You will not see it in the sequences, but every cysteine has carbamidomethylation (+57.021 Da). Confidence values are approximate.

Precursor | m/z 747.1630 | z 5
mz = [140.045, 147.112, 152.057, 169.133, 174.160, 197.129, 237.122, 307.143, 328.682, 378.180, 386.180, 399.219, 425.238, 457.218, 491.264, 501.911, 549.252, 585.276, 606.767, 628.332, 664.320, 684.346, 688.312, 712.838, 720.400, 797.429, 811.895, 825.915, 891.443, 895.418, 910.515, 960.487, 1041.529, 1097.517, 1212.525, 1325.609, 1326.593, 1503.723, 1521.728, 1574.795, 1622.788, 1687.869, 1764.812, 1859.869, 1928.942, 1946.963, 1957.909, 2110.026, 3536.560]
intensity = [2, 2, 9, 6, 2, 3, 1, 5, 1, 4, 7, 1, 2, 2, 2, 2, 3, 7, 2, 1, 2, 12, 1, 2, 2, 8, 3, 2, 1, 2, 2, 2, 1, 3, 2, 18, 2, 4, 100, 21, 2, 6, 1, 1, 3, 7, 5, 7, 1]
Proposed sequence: TFHAQVIIMNHPGQISN(+0.98)GYTPVLDCHTAHIACK
Estimated probability: 90%
Close rivals: -
Formula: C163H251N47O48S3
Calculated mass: 3730.7807 Da
Error: -0.6 ppm
Protein: Elongation factor 1-alpha (eef-1A.1, P53013)
Residues: 339-371
Residues whose order the peaks leave open: T1-H3, M9-Q14, N17-G18, C25-A28
Marked peaks:
* 147.112 = y1+
* 169.133 = internal PV-CO
* 197.129 = internal PV
* 307.143 = y2+
* 378.180 = y3+
* 386.180 = b3+
* 399.219 = b7++
* 425.238 = internal PVLD
* 457.218 = b4+
* 491.264 = y4+
* 549.252 = y9++
* 585.276 = b5+
* 606.767 = y10++
* 628.332 = y5+
* 684.346 = b6+
* 712.838 = y12++
* 797.429 = b7+
* 811.895 = y14++
* 910.515 = b8+
* 1212.525 = y10+
* 1325.609 = y11+
* 1503.723 = y13-H2O+
* 1521.728 = y13+
* 1574.795 = b14+
* 1622.788 = y14+
* 1687.869 = b15+
* 1928.942 = b18-H2O+
* 1946.963 = b18+
* 1957.909 = y17+
* 2110.026 = b19+

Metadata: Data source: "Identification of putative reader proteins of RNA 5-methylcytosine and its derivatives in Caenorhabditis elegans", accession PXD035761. The sample was taken from Caenorhabditis elegans. Sample conditions: material: whole worm lysate, RNA bait pulldown; time: gravid adult; medium: NGM plates with E. coli HB101. The proteins underwent trypsin digestion. Run on Q Exactive. Multiply charged fragments may be listed at their singly charged m/z, since the data were charge-deconvoluted.